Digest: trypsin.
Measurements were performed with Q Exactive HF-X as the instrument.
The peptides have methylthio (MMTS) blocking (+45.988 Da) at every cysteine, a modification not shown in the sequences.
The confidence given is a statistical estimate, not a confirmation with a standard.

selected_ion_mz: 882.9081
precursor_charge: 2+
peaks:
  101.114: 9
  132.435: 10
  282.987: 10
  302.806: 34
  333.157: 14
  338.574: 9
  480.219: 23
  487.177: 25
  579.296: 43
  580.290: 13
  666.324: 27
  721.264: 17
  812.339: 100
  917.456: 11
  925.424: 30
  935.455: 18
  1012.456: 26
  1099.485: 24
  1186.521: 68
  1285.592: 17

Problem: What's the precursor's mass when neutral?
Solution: Neutral mass = 2 × (m/z − 1.00728) = 1763.802 Da.

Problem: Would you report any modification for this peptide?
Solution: Nope.

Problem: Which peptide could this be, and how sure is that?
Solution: GFQFVSSSLPDICYR, probability 0.99

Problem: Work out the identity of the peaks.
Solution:
333.157 b3
480.219 b4
487.177 y3
579.296 b5
666.324 b6
812.339 y6
925.424 y7
935.455 b9-H2O
1012.456 y8
1099.485 y9
1186.521 y10
1285.592 y11

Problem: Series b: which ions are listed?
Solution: b3, b4, b5 and b6.

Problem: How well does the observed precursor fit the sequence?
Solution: The computed m/z is 882.9078; the error is therefore +0.3 ppm.